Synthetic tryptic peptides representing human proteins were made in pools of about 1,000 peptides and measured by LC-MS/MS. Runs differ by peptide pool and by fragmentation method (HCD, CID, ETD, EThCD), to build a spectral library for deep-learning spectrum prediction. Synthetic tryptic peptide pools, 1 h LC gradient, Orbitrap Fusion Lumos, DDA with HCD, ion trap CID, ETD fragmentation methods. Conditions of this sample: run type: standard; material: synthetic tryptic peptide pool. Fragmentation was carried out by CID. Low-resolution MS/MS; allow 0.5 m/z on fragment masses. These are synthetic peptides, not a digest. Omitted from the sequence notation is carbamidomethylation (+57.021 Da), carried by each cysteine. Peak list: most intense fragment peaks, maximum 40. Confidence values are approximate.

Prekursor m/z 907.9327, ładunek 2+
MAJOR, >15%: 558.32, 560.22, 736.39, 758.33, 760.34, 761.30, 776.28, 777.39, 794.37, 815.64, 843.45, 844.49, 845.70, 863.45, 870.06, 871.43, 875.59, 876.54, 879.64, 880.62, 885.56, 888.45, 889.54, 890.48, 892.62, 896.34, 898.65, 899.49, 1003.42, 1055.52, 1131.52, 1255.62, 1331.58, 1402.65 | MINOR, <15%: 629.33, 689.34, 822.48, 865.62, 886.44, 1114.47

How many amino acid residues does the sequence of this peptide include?
18 amino acid residues.

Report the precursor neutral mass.
1813.851 Da, which is the difference m/z − 1.00728 multiplied by 2.

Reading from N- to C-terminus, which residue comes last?
H (histidine).

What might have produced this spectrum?
- GEILASLQDGAAESPYGH, firm, 99%

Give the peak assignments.
mz,ion
898.65,precursor-H2O++
560.22,y_5+
758.33,y_15++
1255.62,b_13+
760.34,y_7+
888.45,y_9+
1003.42,y_10+
1331.58,y_13+
879.64,y_17++
1131.52,y_11+
794.37,b_8-H2O+
1055.52,b_11+
1402.65,y_14+
1114.47,y_11-NH3+
689.34,y_6+

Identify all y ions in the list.
y5, y6, y7, y9, y10, y11, y13, y14, y15 and y17.

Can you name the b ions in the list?
b11 and b13.

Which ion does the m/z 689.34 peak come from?
Peak at m/z 689.34, assigned y_6+: the last 6 residues (ESPYGH), charge 1+.